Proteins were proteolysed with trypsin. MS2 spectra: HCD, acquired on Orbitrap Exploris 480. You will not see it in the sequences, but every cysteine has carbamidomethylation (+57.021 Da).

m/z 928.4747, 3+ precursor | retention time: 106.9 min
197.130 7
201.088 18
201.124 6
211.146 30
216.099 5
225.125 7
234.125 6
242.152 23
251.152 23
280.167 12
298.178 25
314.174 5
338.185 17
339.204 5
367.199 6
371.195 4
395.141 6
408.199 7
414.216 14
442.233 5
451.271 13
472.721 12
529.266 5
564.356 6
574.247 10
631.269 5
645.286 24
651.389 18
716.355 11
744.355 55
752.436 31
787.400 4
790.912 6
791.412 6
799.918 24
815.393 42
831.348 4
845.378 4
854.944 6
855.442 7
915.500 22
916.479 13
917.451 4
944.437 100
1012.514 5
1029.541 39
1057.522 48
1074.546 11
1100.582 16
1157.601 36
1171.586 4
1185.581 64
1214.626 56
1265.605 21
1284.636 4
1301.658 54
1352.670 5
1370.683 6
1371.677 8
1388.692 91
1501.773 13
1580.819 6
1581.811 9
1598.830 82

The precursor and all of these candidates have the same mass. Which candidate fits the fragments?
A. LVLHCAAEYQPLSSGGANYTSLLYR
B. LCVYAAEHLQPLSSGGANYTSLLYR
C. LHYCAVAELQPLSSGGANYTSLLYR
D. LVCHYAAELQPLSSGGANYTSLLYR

C
Matched b and y ion counts: 18 for A, 20 for B, 27 for C and 23 for D.

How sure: near certain, 99%
What each peak is: b8 (944.437) | y13 (1388.692) | y15 (1598.830) | b10 (1185.581) | y11 (1214.626) | b6 (744.355) | y12 (1301.658) | b9 (1057.522) | b7 (815.393) | y8 (1029.541) | y10 (1157.601) | y6 (752.436) | internal PL (211.146) | internal PLS (298.178) | b5 (645.286) | y15(2+) (799.918) | b2 (251.152) | internal LQ (242.152) | y7 (915.500) | b11-17 (1265.605) | internal AE (201.088) | y5 (651.389) | y2 (338.185) | y9 (1100.582) | b3 (414.216) | y14 (1501.773) | y3 (451.271) | internal PLS-18 (280.167) | b8(2+) (472.721) | a6 (716.355) | b4 (574.247) | y15-17 (1581.811) | y13-18 M+1 (1371.677) | b7(2+) (408.199) | y16-17(2+) (855.442) | internal YCA (395.141) | y13-18 (1370.683) | y15-17(2+) (791.412) | y4 (564.356) | y15-18(2+) (790.912) | y16-18(2+) (854.944) | y15-18 (1580.819) | internal LS (201.124) | internal LQP (339.204) | internal AELQ (442.233) | b9(2+) (529.266) | y8-17 (1012.514) | internal AEL (314.174) | a7 (787.400) | y12-17 (1284.636) | internal ELQ (371.195)